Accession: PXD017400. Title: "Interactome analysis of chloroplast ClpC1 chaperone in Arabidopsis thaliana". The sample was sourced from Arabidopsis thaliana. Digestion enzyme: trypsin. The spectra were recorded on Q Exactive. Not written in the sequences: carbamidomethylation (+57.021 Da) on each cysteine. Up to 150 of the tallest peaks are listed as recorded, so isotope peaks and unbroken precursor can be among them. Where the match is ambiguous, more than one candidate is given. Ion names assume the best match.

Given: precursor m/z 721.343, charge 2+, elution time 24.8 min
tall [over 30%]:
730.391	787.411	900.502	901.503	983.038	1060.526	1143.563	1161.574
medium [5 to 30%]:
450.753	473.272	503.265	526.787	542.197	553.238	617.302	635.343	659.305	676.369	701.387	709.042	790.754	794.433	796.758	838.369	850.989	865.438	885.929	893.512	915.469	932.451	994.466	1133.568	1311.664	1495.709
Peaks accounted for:
542.20  y(4)
617.30  b(5)
730.39  b(6)
787.41  b(7)
900.50  b(8)
450.75  b(8)²⁺
1060.53  b(9)
1161.57  b(10)
1143.56  b(10)-H2O
901.50  b(8)+i
Top hit: KICSQIGLCTFD
Chance of being right: 0.99
PTMs: only the fixed ones
Chemical formula: C61H100N16O20S2
Monoisotopic mass: 1440.6741 Da
Share of listed intensity explained: 51%
Cleavages seen: 6 of 11
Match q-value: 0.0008
Measured neutral mass: 1440.671 Da
Specificity: one end was not made by the enzyme